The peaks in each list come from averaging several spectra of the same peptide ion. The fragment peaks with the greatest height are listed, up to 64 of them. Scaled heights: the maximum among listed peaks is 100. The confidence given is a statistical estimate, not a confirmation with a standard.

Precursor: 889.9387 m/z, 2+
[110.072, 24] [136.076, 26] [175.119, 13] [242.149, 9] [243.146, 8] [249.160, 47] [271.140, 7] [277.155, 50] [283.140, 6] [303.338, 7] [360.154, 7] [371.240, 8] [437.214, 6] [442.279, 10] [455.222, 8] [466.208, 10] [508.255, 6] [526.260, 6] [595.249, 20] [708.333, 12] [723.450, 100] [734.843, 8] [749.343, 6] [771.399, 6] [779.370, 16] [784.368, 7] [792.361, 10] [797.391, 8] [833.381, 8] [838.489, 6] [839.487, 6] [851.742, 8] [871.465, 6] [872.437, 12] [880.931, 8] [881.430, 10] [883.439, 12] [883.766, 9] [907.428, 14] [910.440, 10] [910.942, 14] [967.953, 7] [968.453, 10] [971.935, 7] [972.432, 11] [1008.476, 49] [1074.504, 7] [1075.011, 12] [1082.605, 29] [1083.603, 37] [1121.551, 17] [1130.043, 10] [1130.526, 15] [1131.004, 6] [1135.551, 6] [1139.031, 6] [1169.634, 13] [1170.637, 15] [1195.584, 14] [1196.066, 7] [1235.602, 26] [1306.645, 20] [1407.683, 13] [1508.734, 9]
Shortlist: {"AAGATTANITQAIEQM(+31.99)R": "99%"}
Modifications: dioxidation on M16 | Formula: C71H123N23O28S | Calculated monoisotopic mass: 1777.8629 Da | Explained intensity: 31% | Backbone bonds with an ion: 12 of 16 | Source protein: Chaperone protein ClpB (clpB, P63284) | Position in protein: 128-144 | Taxon: Escherichia coli
Peak assignments: 175.119 y1+, 243.146 a4+, 271.140 b4+, 455.222 b6-H2O+, 466.208 y3+, 526.260 b7-H2O+, 595.249 y4+, 708.333 y5+, 771.399 b9+, 779.370 y6+, 872.437 b10+, 880.931 p-H2O++, 881.430 p-NH3++, 907.428 y7+, 1008.476 y8+, 1121.551 y9+, 1235.602 y10+, 1306.645 y11+, 1407.683 y12+, 1508.734 y13+

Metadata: Biological source: Escherichia coli. The method of fragmentation was HCD.